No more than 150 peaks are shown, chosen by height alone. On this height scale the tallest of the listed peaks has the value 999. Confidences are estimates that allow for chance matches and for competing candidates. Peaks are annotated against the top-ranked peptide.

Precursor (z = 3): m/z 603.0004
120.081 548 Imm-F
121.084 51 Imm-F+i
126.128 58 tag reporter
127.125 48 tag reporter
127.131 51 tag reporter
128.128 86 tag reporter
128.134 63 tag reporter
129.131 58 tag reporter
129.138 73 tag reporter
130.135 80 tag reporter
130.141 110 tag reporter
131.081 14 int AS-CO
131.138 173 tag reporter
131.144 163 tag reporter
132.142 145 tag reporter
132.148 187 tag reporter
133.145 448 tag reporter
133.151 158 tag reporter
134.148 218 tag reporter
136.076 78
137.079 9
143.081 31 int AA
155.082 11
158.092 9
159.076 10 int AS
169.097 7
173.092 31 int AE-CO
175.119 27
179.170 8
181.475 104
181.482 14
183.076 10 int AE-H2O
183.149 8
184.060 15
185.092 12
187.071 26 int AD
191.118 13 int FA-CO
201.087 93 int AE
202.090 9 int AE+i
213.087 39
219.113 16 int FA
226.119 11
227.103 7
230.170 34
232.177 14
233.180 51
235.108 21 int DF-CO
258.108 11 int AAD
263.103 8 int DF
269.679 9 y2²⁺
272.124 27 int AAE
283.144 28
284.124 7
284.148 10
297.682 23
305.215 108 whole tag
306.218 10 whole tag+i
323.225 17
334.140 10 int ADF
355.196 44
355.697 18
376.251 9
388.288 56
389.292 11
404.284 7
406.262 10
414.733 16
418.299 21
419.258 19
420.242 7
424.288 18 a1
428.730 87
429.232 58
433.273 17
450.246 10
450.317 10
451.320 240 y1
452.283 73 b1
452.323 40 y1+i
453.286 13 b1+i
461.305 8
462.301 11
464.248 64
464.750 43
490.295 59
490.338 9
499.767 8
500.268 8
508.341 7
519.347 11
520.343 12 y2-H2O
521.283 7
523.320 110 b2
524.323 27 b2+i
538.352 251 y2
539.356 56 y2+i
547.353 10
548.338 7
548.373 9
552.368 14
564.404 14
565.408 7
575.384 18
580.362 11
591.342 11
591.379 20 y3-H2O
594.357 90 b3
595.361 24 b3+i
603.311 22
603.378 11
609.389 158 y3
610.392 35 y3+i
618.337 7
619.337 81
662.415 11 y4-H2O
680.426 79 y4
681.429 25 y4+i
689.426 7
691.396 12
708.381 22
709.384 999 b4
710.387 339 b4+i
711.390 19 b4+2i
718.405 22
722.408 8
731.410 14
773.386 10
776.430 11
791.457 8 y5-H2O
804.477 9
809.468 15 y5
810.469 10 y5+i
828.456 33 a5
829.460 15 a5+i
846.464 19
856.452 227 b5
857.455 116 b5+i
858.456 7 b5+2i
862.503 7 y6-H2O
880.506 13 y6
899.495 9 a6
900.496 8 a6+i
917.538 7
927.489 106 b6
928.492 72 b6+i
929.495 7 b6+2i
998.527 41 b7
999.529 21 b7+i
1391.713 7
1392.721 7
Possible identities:
1. [+304.2071]-FAADFAAEAASK[+304.2071] (confidence 0.99)
PTMs: a TMTpro tag on the N-terminus and a TMTpro tag on K12; Formula: C70[13C]14H129N15[15N]4O24; Calculated mass: 1805.9809 Da; Backbone bonds with an ion: 11 of 11; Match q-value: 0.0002; Precursor neutral mass: 1805.979 Da

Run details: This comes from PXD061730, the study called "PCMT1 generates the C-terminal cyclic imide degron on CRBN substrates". Species in the dataset: Homo sapiens and Mus musculus. Conditions of this sample: run type: fraction series; material: hippocampus; tmt channels: wild type and Crbn knockout mice (4 each); fraction: 10. Protein cleavage by trypsin. Instrument: Orbitrap Eclipse (fragmentation by HCD).